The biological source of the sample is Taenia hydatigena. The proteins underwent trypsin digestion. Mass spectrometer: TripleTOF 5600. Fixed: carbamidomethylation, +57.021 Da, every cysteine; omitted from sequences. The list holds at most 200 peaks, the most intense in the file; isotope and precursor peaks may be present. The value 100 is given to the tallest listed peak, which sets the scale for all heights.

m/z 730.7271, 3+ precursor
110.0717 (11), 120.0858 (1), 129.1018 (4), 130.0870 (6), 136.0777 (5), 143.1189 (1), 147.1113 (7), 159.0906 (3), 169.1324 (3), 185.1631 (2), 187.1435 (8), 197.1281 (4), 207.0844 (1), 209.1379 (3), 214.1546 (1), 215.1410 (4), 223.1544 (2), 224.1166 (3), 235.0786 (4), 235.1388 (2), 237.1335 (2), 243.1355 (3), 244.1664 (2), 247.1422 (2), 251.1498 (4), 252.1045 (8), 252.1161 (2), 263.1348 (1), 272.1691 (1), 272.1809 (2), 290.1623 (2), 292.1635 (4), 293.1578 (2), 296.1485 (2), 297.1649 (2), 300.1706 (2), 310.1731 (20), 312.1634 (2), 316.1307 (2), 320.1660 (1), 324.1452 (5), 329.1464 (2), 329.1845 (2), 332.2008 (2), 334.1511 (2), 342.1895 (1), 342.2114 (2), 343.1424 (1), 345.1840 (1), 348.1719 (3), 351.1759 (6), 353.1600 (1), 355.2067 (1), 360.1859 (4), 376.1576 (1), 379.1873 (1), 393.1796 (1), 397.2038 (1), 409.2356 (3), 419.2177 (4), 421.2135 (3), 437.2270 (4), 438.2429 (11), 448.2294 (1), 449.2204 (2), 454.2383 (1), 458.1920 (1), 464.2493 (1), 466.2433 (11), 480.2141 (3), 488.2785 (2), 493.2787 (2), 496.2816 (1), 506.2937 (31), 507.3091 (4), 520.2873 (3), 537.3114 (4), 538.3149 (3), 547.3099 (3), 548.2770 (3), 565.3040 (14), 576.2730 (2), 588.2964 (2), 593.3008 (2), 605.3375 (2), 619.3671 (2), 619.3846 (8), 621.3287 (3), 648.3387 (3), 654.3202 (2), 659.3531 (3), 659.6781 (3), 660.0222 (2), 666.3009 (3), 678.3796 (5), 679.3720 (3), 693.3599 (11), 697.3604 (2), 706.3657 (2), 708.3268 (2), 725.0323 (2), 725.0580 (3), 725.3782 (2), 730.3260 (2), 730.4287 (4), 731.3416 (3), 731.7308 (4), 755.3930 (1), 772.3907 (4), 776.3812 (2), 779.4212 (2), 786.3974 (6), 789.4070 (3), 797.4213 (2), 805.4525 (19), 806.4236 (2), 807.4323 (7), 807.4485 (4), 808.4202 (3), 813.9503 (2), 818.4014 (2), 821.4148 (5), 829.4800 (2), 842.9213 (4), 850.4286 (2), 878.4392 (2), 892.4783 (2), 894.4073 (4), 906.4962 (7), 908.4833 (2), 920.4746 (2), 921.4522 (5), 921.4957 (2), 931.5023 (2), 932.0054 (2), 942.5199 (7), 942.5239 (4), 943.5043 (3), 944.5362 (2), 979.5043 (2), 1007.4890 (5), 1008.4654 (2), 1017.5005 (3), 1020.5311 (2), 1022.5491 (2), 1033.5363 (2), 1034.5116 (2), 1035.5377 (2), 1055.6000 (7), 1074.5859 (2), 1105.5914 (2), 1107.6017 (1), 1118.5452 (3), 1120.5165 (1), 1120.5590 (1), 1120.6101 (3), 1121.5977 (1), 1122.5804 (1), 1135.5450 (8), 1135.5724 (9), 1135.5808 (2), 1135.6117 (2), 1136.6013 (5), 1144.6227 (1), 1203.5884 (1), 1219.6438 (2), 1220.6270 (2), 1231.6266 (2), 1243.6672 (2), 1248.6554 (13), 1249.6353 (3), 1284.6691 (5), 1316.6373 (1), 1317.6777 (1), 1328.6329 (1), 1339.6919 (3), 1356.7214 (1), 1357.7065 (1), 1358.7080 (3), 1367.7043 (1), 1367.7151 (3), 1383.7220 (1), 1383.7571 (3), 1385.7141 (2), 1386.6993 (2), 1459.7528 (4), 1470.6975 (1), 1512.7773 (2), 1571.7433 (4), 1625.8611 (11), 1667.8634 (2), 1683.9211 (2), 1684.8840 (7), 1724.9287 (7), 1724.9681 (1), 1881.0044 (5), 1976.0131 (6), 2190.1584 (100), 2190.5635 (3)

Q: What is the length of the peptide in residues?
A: 18 residues in total.

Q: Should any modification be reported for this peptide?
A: No modification to report.

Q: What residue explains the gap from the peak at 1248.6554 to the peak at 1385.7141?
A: With a residue mass of 137.0589, histidine (H) matches the gap of 137.0587.

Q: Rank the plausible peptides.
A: TLNHVLEVNDLHWIPVYK
Confidence in the match: 99%

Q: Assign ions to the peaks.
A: 147.1113 = y1 +K; 310.1731 = y2 +Y; 409.2356 = y3 +V; 506.2937 = y4 +P; 619.3846 = y5 +I; 805.4525 = y6 +W; 942.5199 = y7 +H; 1055.6000 = y8 +L; 1284.6691 = y10 +ND; 1383.7571 = y11 +V; 1512.7773 = y12 +E; 1625.8611 = y13 +L; 1724.9287 = y14 +V; 931.5023 = y15++ +H; 1976.0131 = y16 +N; 659.3531 = y16+++; 215.1410 = b2 +TL; 329.1845 = b3 +N; 466.2433 = b4 +H; 565.3040 = b5 +V; 678.3796 = b6 +L; 807.4323 = b7 +E; 906.4962 = b8 +V; 1020.5311 = b9 +N; 1135.5724 = b10 +D; 1248.6554 = b11 +L; 1385.7141 = b12 +H; 693.3599 = b12++; 786.3974 = b13++ +W; 1684.8840 = b14 +I; 1881.0044 = b16 +PV; 1022.5491 = b17++ +Y; 129.1018 = y1-H2O; 130.0870 = y1-NH3; 292.1635 = y2-H2O; 979.5043 = y16-H2O++; 197.1281 = b2-H2O; 448.2294 = b4-H2O; 449.2204 = b4-NH3; 548.2770 = b5-NH3; 789.4070 = b7-H2O; 1118.5452 = b10-NH3; 1231.6266 = b11-NH3; 1367.7151 = b12-H2O; 1667.8634 = b14-NH3; 187.1435 = a2; 438.2429 = a4; 537.3114 = a5; 725.0580 = prec-NH3+++; 2190.1584 = prec; 209.1379 = internal HV-CO; 223.1544 = internal LH-CO; 237.1335 = internal HV; 251.1498 = internal LH; 296.1485 = internal HW-CO; 300.1706 = internal WI; 324.1452 = internal HW; 329.1464 = internal VND; 351.1759 = internal NHV; 437.2270 = internal LHW; 110.0717 = H immonium; 136.0777 = Y immonium; 159.0906 = W immonium; 538.3149 = a5 isotope; 932.0054 = y15++ isotope